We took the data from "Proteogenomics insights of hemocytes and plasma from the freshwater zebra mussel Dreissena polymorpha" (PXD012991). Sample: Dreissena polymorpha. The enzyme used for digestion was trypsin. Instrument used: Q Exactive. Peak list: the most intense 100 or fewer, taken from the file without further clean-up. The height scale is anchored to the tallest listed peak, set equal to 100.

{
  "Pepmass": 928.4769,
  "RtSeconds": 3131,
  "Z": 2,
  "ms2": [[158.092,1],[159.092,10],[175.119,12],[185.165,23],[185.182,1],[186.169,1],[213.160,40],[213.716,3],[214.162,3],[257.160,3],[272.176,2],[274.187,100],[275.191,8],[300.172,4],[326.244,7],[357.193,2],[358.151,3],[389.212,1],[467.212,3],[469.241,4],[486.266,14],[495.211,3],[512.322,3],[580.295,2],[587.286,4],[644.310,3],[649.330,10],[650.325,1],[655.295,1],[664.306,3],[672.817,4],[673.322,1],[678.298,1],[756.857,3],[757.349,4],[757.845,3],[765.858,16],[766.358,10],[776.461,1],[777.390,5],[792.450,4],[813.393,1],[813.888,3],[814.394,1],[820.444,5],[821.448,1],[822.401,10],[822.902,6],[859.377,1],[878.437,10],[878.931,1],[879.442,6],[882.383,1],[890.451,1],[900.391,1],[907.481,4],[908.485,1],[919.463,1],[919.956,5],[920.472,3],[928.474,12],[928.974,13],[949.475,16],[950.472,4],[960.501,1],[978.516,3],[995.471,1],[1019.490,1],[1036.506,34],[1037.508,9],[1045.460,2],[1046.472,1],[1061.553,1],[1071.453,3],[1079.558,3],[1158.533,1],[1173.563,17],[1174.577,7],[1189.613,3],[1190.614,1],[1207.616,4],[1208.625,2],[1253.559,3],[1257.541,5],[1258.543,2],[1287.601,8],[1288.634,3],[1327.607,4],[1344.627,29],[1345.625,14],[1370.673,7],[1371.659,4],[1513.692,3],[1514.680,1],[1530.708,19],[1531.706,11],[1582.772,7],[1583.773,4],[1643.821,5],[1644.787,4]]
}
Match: VIIWGNHSATQYPDVR - 0.99
Elemental formula: C84H126N24O24; Precursor error: +0.8 ppm; Intensity explained: 90%; Bond coverage: 14 of 15
Ions assigned: 158.092 (y1-NH3), 159.092 (imm. W), 175.119 (y1), 185.165 (a2), 186.169 (a2 M+1), 213.160 (b2), 214.162 (b2 M+1), 257.160 (y2-NH3), 272.176 (int IW-CO), 274.187 (y2), 275.191 (y2 M+1), 300.172 (int IW), 326.244 (b3), 357.193 (int IWG), 358.151 (int WGN), 389.212 (y3), 469.241 (y4-NH3), 486.266 (y4), 495.211 (int WGNH), 512.322 (b4), 587.286 (y10++), 644.310 (y11++), 649.330 (y5), 664.306 (y12-NH3++), 672.817 (y12++), 673.322 (y12++ M+1), 756.857 (y13-H2O++), 757.349 (y13-NH3++), 757.845 (y13-NH3++ M+1), 765.858 (y13++), 766.358 (y13++ M+1), 777.390 (y6), 792.450 (a7), 813.393 (y14-H2O++), 813.888 (y14-NH3++), 814.394 (y14-NH3++ M+1), 820.444 (b7), 821.448 (b7 M+1), 822.401 (y14++), 822.902 (y14++ M+1), 878.437 (y7), 879.442 (y7 M+1), 890.451 (b8-NH3), 907.481 (b8), 908.485 (b8 M+1), 919.463 (precursor-H2O++), 919.956 (precursor-NH3++), 928.474 (precursor++), 928.974 (precursor++ M+1), 949.475 (y8), 950.472 (y8 M+1), 960.501 (b9-H2O), 978.516 (b9), 1036.506 (y9), 1037.508 (y9 M+1), 1061.553 (b10-H2O), 1079.558 (b10), 1173.563 (y10), 1189.613 (b11-H2O), 1190.614 (b11-H2O M+1), 1207.616 (b11), 1208.625 (b11 M+1), 1287.601 (y11), 1327.607 (y12-NH3), 1344.627 (y12), 1345.625 (y12 M+1), 1370.673 (b12), 1513.692 (y13-NH3), 1530.708 (y13), 1531.706 (y13 M+1), 1582.772 (b14), 1583.773 (b14 M+1)